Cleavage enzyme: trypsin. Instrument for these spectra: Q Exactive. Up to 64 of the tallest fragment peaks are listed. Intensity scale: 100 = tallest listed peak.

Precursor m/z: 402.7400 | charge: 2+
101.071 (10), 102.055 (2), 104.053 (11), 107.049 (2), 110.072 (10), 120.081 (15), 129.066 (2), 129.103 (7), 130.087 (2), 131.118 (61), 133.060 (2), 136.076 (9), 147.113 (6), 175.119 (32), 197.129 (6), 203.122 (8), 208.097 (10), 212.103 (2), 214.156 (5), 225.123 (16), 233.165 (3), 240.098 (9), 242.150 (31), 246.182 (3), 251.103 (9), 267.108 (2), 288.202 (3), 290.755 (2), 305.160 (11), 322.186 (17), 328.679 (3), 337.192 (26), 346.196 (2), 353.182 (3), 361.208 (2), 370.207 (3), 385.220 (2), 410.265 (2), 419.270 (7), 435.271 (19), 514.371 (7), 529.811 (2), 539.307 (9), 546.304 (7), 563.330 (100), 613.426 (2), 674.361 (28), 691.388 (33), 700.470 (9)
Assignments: 101.071 -> a1, 120.081 -> Imm-F, 129.066 -> int. GA, 175.119 -> y1, 214.156 -> a2, 225.123 -> b2-NH3, 242.150 -> b2, 288.202 -> y2, 353.182 -> b4-NH3, 370.207 -> b4, 435.271 -> y3, 546.304 -> y5-NH3, 563.330 -> y5
Call: QLGAFLR
Chance of being right: 30%
Runners-up: LQGAFLR (30%); LQALGFR (5%)
Observed mass: 803.465 Da